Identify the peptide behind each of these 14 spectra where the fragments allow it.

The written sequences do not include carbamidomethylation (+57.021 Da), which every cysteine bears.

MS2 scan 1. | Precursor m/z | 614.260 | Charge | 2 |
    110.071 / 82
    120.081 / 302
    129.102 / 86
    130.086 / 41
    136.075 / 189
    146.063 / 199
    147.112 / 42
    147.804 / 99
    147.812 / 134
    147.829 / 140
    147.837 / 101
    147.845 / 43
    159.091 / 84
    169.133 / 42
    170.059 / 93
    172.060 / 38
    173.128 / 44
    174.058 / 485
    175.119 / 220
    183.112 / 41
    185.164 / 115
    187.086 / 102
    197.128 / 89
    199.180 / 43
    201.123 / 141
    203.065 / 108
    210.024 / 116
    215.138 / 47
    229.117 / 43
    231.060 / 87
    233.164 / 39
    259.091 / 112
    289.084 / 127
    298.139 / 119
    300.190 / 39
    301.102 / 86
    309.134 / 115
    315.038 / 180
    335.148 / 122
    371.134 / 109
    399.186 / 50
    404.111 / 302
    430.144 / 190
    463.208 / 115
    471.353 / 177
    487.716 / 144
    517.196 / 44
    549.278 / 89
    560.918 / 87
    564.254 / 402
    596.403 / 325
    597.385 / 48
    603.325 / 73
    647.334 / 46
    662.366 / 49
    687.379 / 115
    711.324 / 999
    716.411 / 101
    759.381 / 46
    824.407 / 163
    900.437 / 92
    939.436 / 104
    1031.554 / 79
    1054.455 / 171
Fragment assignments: {"Imm-F": 120.081, "a1": 146.063, "b1": 174.058, "y1": 175.119, "internal DI-CO": 201.123, "internal DD-CO": 203.065, "internal DI": 229.117, "internal DD": 231.060, "b2": 289.084, "y2": 335.148, "b3": 404.111, "y3": 463.208, "b4": 517.196, "y4": 564.254, "y5": 711.324, "y6": 824.407, "y7": 939.436, "y8": 1054.455}
Likeliest peptide: (ac)-MDDIFTQCR - almost certain, 99%
Formula: C50H78N14O18S2
Cleavages seen: 8 of 8
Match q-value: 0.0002
Species: Homo sapiens
Order taken from the database: none

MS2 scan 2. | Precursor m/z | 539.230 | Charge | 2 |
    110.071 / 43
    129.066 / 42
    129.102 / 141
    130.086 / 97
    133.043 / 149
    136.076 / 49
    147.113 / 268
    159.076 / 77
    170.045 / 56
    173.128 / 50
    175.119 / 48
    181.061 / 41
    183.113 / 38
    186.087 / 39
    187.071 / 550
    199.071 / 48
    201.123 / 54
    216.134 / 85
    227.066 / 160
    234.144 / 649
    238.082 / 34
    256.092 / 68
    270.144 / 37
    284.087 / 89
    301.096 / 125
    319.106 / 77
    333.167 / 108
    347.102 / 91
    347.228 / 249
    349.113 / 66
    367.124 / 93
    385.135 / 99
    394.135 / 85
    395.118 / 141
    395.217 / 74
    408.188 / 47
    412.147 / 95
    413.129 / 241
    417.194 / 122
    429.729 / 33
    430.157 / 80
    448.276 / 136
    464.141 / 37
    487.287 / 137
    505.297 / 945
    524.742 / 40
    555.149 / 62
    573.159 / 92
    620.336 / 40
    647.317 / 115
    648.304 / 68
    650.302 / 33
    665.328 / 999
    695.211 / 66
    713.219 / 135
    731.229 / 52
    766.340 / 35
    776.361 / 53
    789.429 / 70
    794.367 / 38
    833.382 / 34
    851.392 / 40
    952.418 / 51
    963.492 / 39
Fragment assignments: {"y1-H2O": 129.102, "y1-NH3": 130.086, "Imm-C(cam)": 133.043, "y1": 147.113, "internal GT": 159.076, "internal LS-CO": 173.128, "internal LS-H2O": 183.113, "internal GE": 187.071, "a2": 199.071, "internal LS": 201.123, "y2-H2O": 216.134, "b2": 227.066, "y2": 234.144, "a3": 256.092, "b3": 284.087, "internal CGT-H2O": 301.096, "internal CGT": 319.106, "y6^2+": 333.167, "internal GEC": 347.102, "y3": 347.228, "a4": 385.135, "b4-H2O": 395.118, "b4": 413.129, "y8-H2O^2+": 417.194, "y4": 448.276, "y5-H2O": 487.287, "y5": 505.297, "b5-H2O": 555.149, "b5": 573.159, "y6-H2O": 647.317, "y6-NH3": 648.304, "y6": 665.328, "b7-H2O": 713.219, "b7": 731.229, "y7-H2O": 776.361, "y7": 794.367, "y8-H2O": 833.382, "y8": 851.392}
Likeliest peptide: (pyro)-QDGECGTLSK - almost certain, 99%
Formula: C42H68N12O19S
Cleavages seen: 8 of 9
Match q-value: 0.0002
Species: Homo sapiens
Order taken from the database: Q1-D2

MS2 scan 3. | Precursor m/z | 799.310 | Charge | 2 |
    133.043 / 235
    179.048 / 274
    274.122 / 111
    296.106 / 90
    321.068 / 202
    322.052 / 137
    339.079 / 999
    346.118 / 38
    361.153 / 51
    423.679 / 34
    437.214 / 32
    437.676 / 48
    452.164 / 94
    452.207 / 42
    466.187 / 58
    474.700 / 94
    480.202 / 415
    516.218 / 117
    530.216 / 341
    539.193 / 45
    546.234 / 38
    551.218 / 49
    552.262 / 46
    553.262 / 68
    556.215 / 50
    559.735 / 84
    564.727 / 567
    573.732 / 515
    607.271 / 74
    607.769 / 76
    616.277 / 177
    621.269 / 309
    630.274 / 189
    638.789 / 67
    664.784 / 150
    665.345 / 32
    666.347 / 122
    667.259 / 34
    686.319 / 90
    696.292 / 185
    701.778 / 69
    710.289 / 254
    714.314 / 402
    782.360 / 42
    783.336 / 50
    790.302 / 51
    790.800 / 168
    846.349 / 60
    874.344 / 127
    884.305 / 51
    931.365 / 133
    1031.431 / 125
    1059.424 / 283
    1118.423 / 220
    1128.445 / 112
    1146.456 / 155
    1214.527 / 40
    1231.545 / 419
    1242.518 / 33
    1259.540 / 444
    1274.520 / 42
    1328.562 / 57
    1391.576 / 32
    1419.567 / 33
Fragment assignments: {"a1": 133.043, "y1": 179.048, "internal LC": 274.122, "a2": 296.106, "y2-H2O": 321.068, "y2": 339.079, "internal CGQ": 346.118, "internal SLC": 361.153, "b6^2+": 437.676, "y3": 452.164, "a3": 452.207, "b7^2+": 466.187, "b3": 480.202, "b8^2+": 530.216, "y4": 539.193, "b9-H2O^2+": 564.727, "b9^2+": 573.732, "b10-H2O^2+": 621.269, "b10^2+": 630.274, "y5": 667.259, "a5": 686.319, "b11-NH3^2+": 701.778, "b11^2+": 710.289, "b5": 714.314, "precursor-H2O^2+": 790.302, "precursor-NH3^2+": 790.800, "a6": 846.349, "b6": 874.344, "y7": 884.305, "b7": 931.365, "a8": 1031.431, "b8": 1059.424, "y9": 1118.423, "b9-H2O": 1128.445, "b9": 1146.456, "a10": 1231.545, "b10-NH3": 1242.518, "b10": 1259.540, "y10": 1274.520, "a11": 1391.576, "b11": 1419.567}
Likeliest peptide: CYRPHCGQSLCC - almost certain, 99%
Formula: C62H96N22O20S4
Cleavages seen: 9 of 11
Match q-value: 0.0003
Species: Homo sapiens
Order taken from the database: C1-Y2, P4-H5

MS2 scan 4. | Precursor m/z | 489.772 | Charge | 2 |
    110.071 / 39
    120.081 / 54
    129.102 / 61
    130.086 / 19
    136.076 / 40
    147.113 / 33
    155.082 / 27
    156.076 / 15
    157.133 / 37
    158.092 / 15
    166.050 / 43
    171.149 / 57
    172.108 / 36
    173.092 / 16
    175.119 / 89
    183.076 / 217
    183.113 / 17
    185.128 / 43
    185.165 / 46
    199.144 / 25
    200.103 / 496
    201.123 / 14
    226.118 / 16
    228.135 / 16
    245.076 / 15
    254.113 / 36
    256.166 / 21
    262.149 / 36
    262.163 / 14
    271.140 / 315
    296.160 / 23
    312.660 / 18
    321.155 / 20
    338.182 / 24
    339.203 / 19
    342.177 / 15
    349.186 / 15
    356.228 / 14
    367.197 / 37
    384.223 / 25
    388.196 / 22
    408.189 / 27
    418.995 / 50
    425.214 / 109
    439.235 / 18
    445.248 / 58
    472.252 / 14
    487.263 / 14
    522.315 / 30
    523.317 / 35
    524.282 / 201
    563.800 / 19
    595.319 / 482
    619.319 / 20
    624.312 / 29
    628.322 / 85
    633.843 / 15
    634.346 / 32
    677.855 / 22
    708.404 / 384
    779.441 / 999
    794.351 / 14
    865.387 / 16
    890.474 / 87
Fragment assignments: {"Imm-Y": 136.076, "internal AL-CO": 157.133, "y1-NH3": 158.092, "a2": 172.108, "y1": 175.119, "b2-NH3": 183.076, "internal AL": 185.128, "b2": 200.103, "b3-NH3": 254.113, "internal ALA": 256.166, "b3": 271.140, "y2-NH3": 321.155, "y2": 338.182, "a4": 356.228, "b4-NH3": 367.197, "b4": 384.223, "y3-NH3": 408.189, "y3": 425.214, "y8-H2O^2+": 445.248, "y4": 524.282, "y5": 595.319, "y6": 708.404, "y7": 779.441, "y8-NH3": 890.474}
Likeliest peptide: AQALAVSYR - almost certain, 99%
Formula: C43H71N13O13
Cleavages seen: 7 of 8
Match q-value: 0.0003
Species: Homo sapiens
Order taken from the database: A1-Q2

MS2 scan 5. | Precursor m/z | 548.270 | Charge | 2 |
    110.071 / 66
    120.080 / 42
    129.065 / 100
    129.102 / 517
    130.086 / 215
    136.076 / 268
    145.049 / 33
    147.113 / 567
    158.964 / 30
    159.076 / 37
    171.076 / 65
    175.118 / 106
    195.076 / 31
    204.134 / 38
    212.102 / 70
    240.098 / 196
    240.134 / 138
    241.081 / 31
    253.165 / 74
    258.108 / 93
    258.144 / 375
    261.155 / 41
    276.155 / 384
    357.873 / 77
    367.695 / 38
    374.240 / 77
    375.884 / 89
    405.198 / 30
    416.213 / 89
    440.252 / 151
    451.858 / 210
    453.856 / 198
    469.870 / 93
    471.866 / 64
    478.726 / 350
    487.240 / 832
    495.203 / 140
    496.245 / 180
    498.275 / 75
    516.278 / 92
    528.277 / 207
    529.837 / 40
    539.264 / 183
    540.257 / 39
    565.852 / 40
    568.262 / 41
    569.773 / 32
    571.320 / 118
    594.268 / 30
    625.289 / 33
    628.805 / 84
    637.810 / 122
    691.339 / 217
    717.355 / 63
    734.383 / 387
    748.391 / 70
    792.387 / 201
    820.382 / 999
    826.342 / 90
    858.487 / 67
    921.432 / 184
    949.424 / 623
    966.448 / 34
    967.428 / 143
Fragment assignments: {"y1-H2O": 129.102, "y1-NH3": 130.086, "Imm-Y": 136.076, "y1": 147.113, "b2-NH3": 253.165, "y2-H2O": 258.144, "y2": 276.155, "y3": 405.198, "b4": 528.277, "precursor-H2O^2+": 539.264, "y4": 568.262, "b5": 691.339, "a6": 792.387, "b6": 820.382, "y6": 826.342, "a7": 921.432, "b7": 949.424}
Likeliest peptide: IREEYEEK - almost certain, 99%
Formula: C47H74N12O18
Cleavages seen: 5 of 7
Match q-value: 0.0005
Species: Homo sapiens
Order taken from the database: I1-R2

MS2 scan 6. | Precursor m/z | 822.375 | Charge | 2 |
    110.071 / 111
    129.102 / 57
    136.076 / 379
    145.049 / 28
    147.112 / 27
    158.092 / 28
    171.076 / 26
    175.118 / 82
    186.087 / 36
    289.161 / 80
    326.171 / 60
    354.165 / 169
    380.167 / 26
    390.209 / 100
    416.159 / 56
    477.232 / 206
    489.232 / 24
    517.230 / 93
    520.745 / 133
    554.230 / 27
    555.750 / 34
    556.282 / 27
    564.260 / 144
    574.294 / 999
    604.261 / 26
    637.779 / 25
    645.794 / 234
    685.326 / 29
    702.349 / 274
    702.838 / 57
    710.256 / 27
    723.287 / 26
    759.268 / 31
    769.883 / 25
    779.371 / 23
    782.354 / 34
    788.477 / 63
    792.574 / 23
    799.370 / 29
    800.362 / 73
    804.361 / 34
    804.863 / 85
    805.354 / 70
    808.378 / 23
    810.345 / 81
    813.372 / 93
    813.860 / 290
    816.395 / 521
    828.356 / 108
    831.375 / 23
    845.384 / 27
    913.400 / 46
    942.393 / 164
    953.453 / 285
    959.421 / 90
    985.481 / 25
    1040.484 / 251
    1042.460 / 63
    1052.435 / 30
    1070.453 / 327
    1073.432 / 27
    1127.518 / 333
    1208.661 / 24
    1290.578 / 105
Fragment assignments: {"Imm-H": 110.071, "Imm-Y": 136.076, "y1-NH3": 158.092, "y1": 175.118, "y3": 289.161, "a3": 326.171, "b3": 354.165, "internal HNQ": 380.167, "y4": 390.209, "y9^2+": 477.232, "a4": 489.232, "b4": 517.230, "y10^2+": 520.745, "y11-NH3^2+": 555.750, "y6-H2O": 556.282, "y11^2+": 564.260, "y6": 574.294, "b5": 604.261, "y12^2+": 645.794, "y7-NH3": 685.326, "y7": 702.349, "y8-NH3": 799.370, "b7-H2O": 810.345, "precursor-H2O^2+": 813.372, "precursor-NH3^2+": 813.860, "y8": 816.395, "b7": 828.356, "b8": 942.393, "y9": 953.453, "y10": 1040.484, "a9": 1042.460, "b9-H2O": 1052.435, "b9": 1070.453, "y11": 1127.518, "y12": 1290.578}
Likeliest peptide: (pyro)-QEIYSSHNQPSTGGR - almost certain, 99%
Formula: C68H102N22O26
Cleavages seen: 10 of 14
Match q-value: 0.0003
Species: Homo sapiens
Order taken from the database: Q1-I3, P10-S11

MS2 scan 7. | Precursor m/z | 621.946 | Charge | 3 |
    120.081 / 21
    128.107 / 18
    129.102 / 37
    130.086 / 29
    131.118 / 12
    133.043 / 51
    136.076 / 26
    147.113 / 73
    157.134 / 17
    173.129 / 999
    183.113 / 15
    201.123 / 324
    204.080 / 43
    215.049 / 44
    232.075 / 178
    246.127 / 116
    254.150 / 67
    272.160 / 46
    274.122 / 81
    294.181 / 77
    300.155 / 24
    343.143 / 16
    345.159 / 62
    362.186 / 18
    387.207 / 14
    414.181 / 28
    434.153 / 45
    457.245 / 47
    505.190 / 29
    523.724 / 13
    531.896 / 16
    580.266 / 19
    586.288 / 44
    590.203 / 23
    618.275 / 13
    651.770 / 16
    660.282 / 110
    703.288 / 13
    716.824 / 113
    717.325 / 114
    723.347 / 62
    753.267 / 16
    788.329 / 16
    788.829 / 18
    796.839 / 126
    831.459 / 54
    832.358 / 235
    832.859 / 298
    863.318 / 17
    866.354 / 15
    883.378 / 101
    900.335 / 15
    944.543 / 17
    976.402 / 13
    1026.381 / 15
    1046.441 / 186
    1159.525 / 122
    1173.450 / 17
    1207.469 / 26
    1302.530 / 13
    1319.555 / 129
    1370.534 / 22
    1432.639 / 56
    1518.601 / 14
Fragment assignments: {"Imm-F": 120.081, "y1-H2O": 129.102, "y1-NH3": 130.086, "Imm-C(cam)": 133.043, "Imm-Y": 136.076, "y1": 147.113, "a2": 173.129, "b2-H2O": 183.113, "b2": 201.123, "internal AC-CO": 204.080, "internal AC": 232.075, "internal CL-CO": 246.127, "b3-H2O": 254.150, "b3": 272.160, "internal CL": 274.122, "y2": 294.181, "internal LAC": 345.159, "internal LCL": 387.207, "b4-H2O": 414.181, "internal CLC": 434.153, "y3": 457.245, "internal ACLC": 505.190, "y7^2+": 523.724, "y8^2+": 580.266, "y4": 586.288, "internal YCHE": 590.203, "y9-NH3^2+": 651.770, "y9^2+": 660.282, "y10^2+": 716.824, "y10^2+ iso1": 717.325, "y5": 723.347, "y11-NH3^2+": 788.329, "y11-NH3^2+ iso1": 788.829, "y11^2+": 796.839, "y12^2+": 832.358, "y12^2+ iso1": 832.859, "y6-NH3": 866.354, "y6": 883.378, "y7": 1046.441, "y8": 1159.525, "y9-NH3": 1302.530, "y9": 1319.555, "y10": 1432.639}
Likeliest peptide: SLACLCLYCHEYFK - almost certain, 99%
Formula: C83H122N20O23S3
Cleavages seen: 12 of 13
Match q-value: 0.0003
Species: Homo sapiens
Order taken from the database: S1-L2

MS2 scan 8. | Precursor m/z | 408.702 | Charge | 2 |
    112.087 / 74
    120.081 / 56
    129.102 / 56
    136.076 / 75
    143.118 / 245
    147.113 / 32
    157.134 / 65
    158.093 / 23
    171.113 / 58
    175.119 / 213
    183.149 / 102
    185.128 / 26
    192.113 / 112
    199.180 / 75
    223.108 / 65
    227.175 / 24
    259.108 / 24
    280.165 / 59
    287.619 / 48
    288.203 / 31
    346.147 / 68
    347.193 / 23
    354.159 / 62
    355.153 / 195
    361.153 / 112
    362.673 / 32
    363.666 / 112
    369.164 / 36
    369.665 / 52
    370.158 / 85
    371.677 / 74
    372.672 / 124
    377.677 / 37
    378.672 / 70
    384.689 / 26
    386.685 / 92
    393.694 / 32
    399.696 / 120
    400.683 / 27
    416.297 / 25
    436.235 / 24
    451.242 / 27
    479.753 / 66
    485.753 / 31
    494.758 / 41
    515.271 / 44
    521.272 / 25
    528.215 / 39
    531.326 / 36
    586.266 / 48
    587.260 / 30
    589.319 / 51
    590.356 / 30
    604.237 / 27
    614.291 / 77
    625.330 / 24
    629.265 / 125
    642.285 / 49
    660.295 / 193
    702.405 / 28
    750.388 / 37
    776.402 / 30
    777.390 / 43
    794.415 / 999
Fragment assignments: {"Imm-R-NH3": 112.087, "y1-NH3": 158.093, "y1": 175.119, "precursor-H2O^2+": 399.696, "a6": 614.291, "b6": 642.285}
Likeliest peptide: KDHSSSR - about even, 55%

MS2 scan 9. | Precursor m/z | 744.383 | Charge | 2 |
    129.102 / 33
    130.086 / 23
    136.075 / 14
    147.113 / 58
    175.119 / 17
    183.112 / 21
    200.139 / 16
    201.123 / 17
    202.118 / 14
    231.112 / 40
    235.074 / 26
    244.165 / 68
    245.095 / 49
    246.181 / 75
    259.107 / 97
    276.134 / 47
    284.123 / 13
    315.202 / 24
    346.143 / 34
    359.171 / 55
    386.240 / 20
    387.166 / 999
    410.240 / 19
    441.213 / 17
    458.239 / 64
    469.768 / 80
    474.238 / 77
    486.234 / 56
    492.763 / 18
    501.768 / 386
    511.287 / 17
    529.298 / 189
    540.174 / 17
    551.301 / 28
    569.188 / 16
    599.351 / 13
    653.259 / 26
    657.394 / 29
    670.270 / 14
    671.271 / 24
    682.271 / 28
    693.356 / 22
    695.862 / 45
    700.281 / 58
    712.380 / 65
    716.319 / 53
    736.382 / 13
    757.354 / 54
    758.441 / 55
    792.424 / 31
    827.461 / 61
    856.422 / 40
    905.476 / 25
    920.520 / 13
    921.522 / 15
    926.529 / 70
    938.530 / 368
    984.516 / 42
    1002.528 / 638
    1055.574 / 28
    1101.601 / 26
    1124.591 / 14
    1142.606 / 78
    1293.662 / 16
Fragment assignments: {"y1-H2O": 129.102, "y1-NH3": 130.086, "y1": 147.113, "a2": 231.112, "internal PM(ox)": 245.095, "y2": 246.181, "b2": 259.107, "internal FQ": 276.134, "internal PGE": 284.123, "internal PM(ox)T": 346.143, "a3": 359.171, "b3": 387.166, "a4": 458.239, "y9-CH4SO^2+": 469.768, "internal PM(ox)TK": 474.238, "b4": 486.234, "y9-H2O^2+": 492.763, "y9^2+": 501.768, "y5-H2O": 511.287, "y5": 529.298, "y10^2+": 551.301, "y6": 657.394, "precursor-CH4SO^2+": 712.380, "y7": 758.441, "y8": 905.476, "y9-CH4SO": 938.530, "y9-H2O": 984.516, "y9": 1002.528, "y10": 1101.601}
Likeliest peptide: (pyro)-QFQVPM(ox)TKPGEVK - almost certain, 99%
Formula: C67H106N16O20S
Cleavages seen: 9 of 12
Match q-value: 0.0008
Species: Homo sapiens
Order taken from the database: Q1-F2, P9-E11

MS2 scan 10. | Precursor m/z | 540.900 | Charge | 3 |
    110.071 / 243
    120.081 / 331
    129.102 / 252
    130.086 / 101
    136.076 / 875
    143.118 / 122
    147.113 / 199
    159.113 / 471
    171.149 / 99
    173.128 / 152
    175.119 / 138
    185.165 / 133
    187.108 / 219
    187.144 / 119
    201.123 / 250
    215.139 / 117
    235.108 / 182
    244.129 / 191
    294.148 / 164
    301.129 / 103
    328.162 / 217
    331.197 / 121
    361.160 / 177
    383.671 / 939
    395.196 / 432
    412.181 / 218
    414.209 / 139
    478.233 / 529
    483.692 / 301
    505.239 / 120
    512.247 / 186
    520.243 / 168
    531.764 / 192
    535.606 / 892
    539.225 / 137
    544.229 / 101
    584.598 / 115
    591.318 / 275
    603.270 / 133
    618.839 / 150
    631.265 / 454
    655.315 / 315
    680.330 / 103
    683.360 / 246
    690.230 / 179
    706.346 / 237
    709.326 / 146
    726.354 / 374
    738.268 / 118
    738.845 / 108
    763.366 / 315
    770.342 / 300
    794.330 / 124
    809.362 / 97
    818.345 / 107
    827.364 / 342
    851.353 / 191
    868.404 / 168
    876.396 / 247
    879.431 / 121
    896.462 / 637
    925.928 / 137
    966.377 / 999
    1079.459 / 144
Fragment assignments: {"Imm-H": 110.071, "y1-H2O": 129.102, "y1-NH3": 130.086, "Imm-Y": 136.076, "y1": 147.113, "y2": 294.148, "y5^2+": 328.162, "y3-CH4SO": 331.197, "y3": 395.196, "b3": 414.209, "y4-CH4SO": 478.233, "b8^2+": 483.692, "y5-CH4SO": 591.318, "a5": 603.270, "b5": 631.265, "y5": 655.315, "y6-CH4SO": 706.346, "y7-CH4SO": 763.366, "y6": 770.342, "b6": 794.330, "y7": 827.364, "b7": 851.353, "b8": 966.377, "b9": 1079.459}
Likeliest peptide: LYHGCYGDIM(ox)TM(ox)K - almost certain, 99%
Formula: C69H105N17O22S3
Cleavages seen: 9 of 12
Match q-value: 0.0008
Species: Homo sapiens
Order taken from the database: L1-H3, G4-C5

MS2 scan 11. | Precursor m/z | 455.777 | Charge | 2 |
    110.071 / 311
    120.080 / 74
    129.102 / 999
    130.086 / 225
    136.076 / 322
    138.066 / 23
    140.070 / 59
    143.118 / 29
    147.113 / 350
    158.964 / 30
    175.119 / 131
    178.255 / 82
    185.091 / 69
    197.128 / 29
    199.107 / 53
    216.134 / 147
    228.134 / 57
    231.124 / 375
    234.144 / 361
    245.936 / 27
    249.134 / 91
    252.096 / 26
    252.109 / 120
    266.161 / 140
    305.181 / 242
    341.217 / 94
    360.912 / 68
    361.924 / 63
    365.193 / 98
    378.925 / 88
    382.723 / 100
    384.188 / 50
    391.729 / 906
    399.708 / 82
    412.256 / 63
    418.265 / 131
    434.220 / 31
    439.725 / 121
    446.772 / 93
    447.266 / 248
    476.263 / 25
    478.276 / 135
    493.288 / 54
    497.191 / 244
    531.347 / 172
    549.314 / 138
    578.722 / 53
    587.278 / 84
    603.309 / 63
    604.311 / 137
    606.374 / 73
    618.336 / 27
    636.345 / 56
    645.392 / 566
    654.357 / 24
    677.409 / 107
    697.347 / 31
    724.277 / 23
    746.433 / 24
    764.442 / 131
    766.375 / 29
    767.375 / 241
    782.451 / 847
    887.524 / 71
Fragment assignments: {"Imm-H": 110.071, "y1-H2O": 129.102, "y1-NH3": 130.086, "y1": 147.113, "y2-H2O": 216.134, "internal NL": 228.134, "y2": 234.144, "b2-NH3": 249.134, "internal HN": 252.109, "b2": 266.161, "y3": 305.181, "internal NLL": 341.217, "internal HNL": 365.193, "b7^2+": 382.723, "y7^2+": 391.729, "internal NLLA": 412.256, "y4": 418.265, "precursor-H2O^2+": 446.772, "precursor-NH3^2+": 447.266, "b4-NH3": 476.263, "internal HNLL": 478.276, "b4": 493.288, "y5": 531.347, "b5": 606.374, "y6": 645.392, "b6": 677.409, "b7-H2O": 746.433, "b7": 764.442, "y7": 782.451}
Likeliest peptide: KHNLLASK - almost certain, 99%
Formula: C40H71N13O11
Cleavages seen: 7 of 7
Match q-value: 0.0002
Species: Homo sapiens
Order taken from the database: none

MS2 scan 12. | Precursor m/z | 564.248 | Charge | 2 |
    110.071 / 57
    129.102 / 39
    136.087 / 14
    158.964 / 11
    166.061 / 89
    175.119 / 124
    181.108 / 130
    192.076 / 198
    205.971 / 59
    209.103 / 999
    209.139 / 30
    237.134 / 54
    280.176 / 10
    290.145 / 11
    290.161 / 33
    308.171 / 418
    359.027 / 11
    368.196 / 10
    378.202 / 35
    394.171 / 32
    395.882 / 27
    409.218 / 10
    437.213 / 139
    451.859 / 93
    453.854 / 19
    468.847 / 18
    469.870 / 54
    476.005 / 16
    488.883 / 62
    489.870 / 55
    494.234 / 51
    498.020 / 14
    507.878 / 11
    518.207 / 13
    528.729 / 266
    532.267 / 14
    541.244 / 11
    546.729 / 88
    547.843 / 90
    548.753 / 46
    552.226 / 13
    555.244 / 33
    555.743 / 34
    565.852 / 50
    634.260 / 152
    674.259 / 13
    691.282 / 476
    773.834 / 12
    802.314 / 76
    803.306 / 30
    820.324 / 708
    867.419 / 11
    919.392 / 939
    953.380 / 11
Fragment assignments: {"Imm-H": 110.071, "y1": 175.119, "a2": 181.108, "b2": 209.103, "internal HV-CO": 209.139, "internal HV": 237.134, "a3": 280.176, "y2": 290.145, "b3-H2O": 290.161, "b3": 308.171, "a4": 409.218, "b4": 437.213, "b5": 494.234, "y9^2+": 528.729, "precursor-H2O^2+": 555.244, "precursor-H2O^2+ iso1": 555.743, "y5": 634.260, "y6-NH3": 674.259, "y6": 691.282, "y7-H2O": 802.314, "y7": 820.324, "y8": 919.392, "b9": 953.380}
Likeliest peptide: AHVEGPSCDR - almost certain, 99%
Formula: C44H70N16O17S
Cleavages seen: 7 of 9
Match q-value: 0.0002
Species: Homo sapiens
Order taken from the database: P6-C8

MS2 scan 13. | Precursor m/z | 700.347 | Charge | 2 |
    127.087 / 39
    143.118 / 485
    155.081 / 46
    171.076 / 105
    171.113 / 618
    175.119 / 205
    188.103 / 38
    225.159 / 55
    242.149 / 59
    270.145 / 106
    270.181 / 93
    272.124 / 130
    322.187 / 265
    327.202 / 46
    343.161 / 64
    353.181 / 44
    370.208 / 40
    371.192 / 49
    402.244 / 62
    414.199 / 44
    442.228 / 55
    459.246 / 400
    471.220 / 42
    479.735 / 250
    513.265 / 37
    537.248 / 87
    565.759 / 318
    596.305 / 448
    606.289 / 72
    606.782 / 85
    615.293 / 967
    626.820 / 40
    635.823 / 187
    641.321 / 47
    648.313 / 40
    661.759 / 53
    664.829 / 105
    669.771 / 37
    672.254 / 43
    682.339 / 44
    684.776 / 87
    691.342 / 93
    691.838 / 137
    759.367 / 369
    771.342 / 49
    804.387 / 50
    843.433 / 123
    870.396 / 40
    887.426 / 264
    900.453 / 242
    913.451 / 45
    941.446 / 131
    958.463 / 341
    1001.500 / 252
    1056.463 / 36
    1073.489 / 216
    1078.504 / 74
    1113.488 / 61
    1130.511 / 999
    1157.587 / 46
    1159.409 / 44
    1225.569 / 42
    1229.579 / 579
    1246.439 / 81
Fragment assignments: {"a2": 143.118, "b2": 171.113, "y1": 175.119, "b3": 270.181, "internal VGD": 272.124, "y2": 322.187, "b4": 327.202, "internal VGDA": 343.161, "internal VVGD": 371.192, "b5": 442.228, "y3": 459.246, "y7^2+": 479.735, "b6": 513.265, "y8^2+": 537.248, "y9^2+": 565.759, "y4": 596.305, "y10-H2O^2+": 606.289, "y10-NH3^2+": 606.782, "y10^2+": 615.293, "b7": 641.321, "y11^2+": 664.829, "precursor-H2O^2+": 691.342, "precursor-NH3^2+": 691.838, "y5": 759.367, "b8": 804.387, "y6-NH3": 870.396, "y6": 887.426, "a9": 913.451, "b9": 941.446, "y7": 958.463, "y8-NH3": 1056.463, "y8": 1073.489, "b10": 1078.504, "y9-NH3": 1113.488, "y9": 1130.511, "b11": 1225.569, "y10": 1229.579}
Likeliest peptide: AVVGDAQYHHFR - almost certain, 99%
Formula: C63H90N20O17
Cleavages seen: 11 of 11
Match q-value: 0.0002
Species: Homo sapiens
Order taken from the database: none

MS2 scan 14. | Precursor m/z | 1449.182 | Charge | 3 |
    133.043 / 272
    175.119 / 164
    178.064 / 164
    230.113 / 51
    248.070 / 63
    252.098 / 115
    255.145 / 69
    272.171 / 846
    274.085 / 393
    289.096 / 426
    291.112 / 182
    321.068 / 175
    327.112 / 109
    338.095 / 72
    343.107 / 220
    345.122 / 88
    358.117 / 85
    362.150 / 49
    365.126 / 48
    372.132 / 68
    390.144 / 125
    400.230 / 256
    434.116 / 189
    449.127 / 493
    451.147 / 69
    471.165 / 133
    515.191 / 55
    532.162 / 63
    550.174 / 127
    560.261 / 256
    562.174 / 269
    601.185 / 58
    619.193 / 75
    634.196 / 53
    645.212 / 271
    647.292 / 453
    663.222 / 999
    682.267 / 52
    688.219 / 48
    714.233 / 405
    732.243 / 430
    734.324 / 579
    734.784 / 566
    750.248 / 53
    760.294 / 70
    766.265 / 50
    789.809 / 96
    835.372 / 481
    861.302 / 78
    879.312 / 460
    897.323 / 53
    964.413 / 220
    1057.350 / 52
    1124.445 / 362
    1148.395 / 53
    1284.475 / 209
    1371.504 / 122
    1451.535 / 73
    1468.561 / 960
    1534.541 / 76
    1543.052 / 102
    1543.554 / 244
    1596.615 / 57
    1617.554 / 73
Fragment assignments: {"Imm-C(cam)": 133.043, "y1": 175.119, "internal QT": 230.113, "internal SC": 248.070, "y2-NH3": 255.145, "y2": 272.171, "b2": 274.085, "internal CQ": 289.096, "internal CC": 321.068, "internal PSC-H2O": 327.112, "internal PSC": 345.122, "internal FCG": 365.126, "internal CQT-H2O": 372.132, "internal CQT": 390.144, "y3": 400.230, "b3": 434.116, "internal CCQ": 449.127, "internal CCQT": 550.174, "y4": 560.261, "b4": 562.174, "internal PSCCE": 634.196, "b5-H2O": 645.212, "y5": 647.292, "b5": 663.222, "b6-H2O": 732.243, "y6": 734.324, "y12^2+": 734.784, "b6": 750.248, "y13-H2O^2+": 789.809, "y7": 835.372, "b7-H2O": 879.312, "b7": 897.323, "y8": 964.413, "b8": 1057.350, "y9": 1124.445, "y10": 1284.475, "y11": 1371.504, "y12-NH3": 1451.535, "y12": 1468.561, "y27-NH3^2+": 1534.541, "y27^2+": 1543.052, "y27^2+ iso1": 1543.554, "y13": 1596.615}
Likeliest peptide: (ac)-ACCQTSFCGFPSCSTSGTCGSSCCQPSCCETSSCQPR - almost certain, 99%
Formula: C163H253N53O67S10
Cleavages seen: 21 of 36
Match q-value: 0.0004
Species: Homo sapiens
Order taken from the database: A1-C2, G9-F10, P11-C24

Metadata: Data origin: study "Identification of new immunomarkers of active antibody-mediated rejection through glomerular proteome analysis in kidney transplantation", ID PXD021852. Sample species: Homo sapiens. Protein cleavage by trypsin. The spectra were recorded on Orbitrap Fusion Lumos.